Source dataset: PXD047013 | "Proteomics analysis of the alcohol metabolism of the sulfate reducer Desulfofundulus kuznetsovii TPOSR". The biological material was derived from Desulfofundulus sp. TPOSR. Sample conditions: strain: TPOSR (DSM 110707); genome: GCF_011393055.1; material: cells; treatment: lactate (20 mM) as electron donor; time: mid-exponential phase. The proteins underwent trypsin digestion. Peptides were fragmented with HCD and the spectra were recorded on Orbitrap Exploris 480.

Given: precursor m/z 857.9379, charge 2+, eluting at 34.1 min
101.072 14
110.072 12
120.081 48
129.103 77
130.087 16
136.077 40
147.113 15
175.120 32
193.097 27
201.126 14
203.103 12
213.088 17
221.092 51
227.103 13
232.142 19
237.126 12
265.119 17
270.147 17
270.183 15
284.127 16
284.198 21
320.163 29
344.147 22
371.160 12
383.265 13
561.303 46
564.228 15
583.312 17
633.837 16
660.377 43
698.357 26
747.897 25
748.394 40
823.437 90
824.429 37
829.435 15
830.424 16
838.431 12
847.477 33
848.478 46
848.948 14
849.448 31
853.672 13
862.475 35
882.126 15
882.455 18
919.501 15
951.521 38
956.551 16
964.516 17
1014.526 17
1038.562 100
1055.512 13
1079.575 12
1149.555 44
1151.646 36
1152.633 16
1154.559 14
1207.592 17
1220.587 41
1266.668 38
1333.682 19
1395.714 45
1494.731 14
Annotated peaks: 136.077 immonium Y; 175.120 y1; 193.097 a2; 201.126 internal LS; 221.092 b2; 320.163 b3; 344.147 internal VED; 561.303 y5; 564.228 b5; 633.837 y11 2+; 660.377 y6; 698.357 y12 2+; 747.897 y13 2+; 748.394 y13 2+ M+1; 823.437 y7; 829.435 y14 2+; 951.521 y8; 1038.562 y9; 1055.512 b9; 1151.646 y10; 1154.559 b10; 1266.668 y11; 1395.714 y12
Hits:
1) GYVEDLSKYVGETVR (99%)
Mods: none
Mass error: +2.3 ppm
Backbone bonds with an ion: 11 of 14
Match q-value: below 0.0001
Protein match: 4-hydroxy-3-methylbut-2-enyl diphosphate reductase (ispH, A0A1M6HHQ0)
Measured neutral mass: 1713.861 Da
Further peaks fit a co-eluting peptide: LAVVLAGDDPASVVYAR (2+, m/z 858.47): 284.198 b3; 383.265 b4; 862.475 y8; 1149.555 y11; 1220.587 y12; 1333.682 y13